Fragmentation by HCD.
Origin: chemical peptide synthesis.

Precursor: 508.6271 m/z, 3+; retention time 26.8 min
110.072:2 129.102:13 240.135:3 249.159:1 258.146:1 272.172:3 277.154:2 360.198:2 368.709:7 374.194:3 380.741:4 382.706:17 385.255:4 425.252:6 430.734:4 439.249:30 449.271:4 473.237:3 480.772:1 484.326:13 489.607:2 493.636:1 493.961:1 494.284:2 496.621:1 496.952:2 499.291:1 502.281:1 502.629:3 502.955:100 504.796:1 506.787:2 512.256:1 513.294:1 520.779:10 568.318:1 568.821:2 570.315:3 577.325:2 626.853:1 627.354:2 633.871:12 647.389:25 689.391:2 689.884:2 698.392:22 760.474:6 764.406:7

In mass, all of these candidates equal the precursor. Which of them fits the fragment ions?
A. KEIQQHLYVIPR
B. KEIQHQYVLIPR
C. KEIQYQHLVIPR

A (KEIQQHLYVIPR). Count of matched b and y ions: 20 for A, 14 for B and 12 for C.

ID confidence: 99%
Identified fragments:
mz,ion
110.072,immonium H
240.135,b2-H2O
249.159,internal LY-CO
258.146,b2
272.172,y2
277.154,internal LY
374.194,b6-NH3++
380.741,y6++
382.706,b6++
385.255,y3
430.734,b7-NH3++
439.249,b7++
449.271,y7++
484.326,y4
499.291,b4
502.629,p-H2O+++
502.955,p-NH3+++
513.294,y8++
520.779,b8++
570.315,b9++
577.325,y9++
626.853,b10++
627.354,b5
633.871,y10++
647.389,y5
689.391,y11-H2O++
689.884,y11-NH3++
698.392,y11++
760.474,y6
764.406,b6